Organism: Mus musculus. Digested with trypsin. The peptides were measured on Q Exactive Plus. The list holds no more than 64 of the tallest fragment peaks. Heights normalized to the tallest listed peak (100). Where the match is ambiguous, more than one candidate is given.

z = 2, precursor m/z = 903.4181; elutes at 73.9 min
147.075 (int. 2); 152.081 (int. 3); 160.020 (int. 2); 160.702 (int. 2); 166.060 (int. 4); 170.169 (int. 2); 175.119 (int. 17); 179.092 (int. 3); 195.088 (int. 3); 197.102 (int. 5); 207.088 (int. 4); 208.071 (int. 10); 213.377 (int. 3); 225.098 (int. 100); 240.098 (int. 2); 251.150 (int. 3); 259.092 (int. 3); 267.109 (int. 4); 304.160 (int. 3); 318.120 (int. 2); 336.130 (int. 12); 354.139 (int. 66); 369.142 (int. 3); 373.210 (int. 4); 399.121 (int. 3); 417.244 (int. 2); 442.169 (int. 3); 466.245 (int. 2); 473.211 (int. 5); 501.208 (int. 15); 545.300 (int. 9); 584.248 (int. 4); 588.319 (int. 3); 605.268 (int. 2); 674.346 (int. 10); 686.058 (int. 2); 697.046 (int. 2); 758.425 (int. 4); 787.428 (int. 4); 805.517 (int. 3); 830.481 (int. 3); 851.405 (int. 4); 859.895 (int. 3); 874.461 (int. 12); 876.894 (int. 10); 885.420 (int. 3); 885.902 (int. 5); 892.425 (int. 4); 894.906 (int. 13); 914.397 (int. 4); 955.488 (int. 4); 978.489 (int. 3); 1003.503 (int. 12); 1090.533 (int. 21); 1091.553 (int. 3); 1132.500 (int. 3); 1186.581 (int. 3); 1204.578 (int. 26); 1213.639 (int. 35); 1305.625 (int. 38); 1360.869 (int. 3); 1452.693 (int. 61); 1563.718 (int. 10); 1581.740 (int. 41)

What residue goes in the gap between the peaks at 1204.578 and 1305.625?
Spacing 101.047 -> threonine (T), residue mass 101.048.

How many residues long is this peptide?
A total of 15 residues.

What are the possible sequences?
SHEFTNSESLEQLER (0.99)

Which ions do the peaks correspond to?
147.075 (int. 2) ?; 152.081 (int. 3) ?; 160.020 (int. 2) ?; 160.702 (int. 2) ?; 166.060 (int. 4) ?; 170.169 (int. 2) ?; 175.119 (int. 17) y1; 179.092 (int. 3) ?; 195.088 (int. 3) ?; 197.102 (int. 5) a2; 207.088 (int. 4) b2-18; 208.071 (int. 10) ?; 213.377 (int. 3) ?; 225.098 (int. 100) b2; 240.098 (int. 2) ?; 251.150 (int. 3) ?; 259.092 (int. 3) ?; 267.109 (int. 4) HE internal; 304.160 (int. 3) y2; 318.120 (int. 2) ?; 336.130 (int. 12) b3-18; 354.139 (int. 66) b3; 369.142 (int. 3) ?; 373.210 (int. 4) ?; 399.121 (int. 3) ?; 417.244 (int. 2) y3; 442.169 (int. 3) ?; 466.245 (int. 2) ?; 473.211 (int. 5) a4; 501.208 (int. 15) b4; 545.300 (int. 9) y4; 584.248 (int. 4) b5-18; 588.319 (int. 3) ?; 605.268 (int. 2) ?; 674.346 (int. 10) y5; 686.058 (int. 2) ?; 697.046 (int. 2) ?; 758.425 (int. 4) ?; 787.428 (int. 4) y6; 805.517 (int. 3) ?; 830.481 (int. 3) ?; 851.405 (int. 4) ?; 859.895 (int. 3) y14^2; 874.461 (int. 12) y7; 876.894 (int. 10) ?; 885.420 (int. 3) ?; 885.902 (int. 5) ?; 892.425 (int. 4) ?; 894.906 (int. 13) precursor-17^2; 914.397 (int. 4) ?; 955.488 (int. 4) ?; 978.489 (int. 3) ?; 1003.503 (int. 12) y8; 1090.533 (int. 21) y9; 1091.553 (int. 3) ?; 1132.500 (int. 3) ?; 1186.581 (int. 3) ?; 1204.578 (int. 26) y10; 1213.639 (int. 35) ?; 1305.625 (int. 38) y11; 1360.869 (int. 3) ?; 1452.693 (int. 61) y12; 1563.718 (int. 10) y13-18; 1581.740 (int. 41) y13

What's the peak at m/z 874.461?
The identity of the m/z 874.461 peak is y7: the last 7 residues (SLEQLER), charge 1+.

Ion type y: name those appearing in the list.
y1, y2, y3, y4, y5, y6, y7, y8, y9, y10, y11, y12, y13 and y14.

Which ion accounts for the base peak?
The signal at m/z 225.098 is annotated b2: the first 2 residues (SH), charge 1+.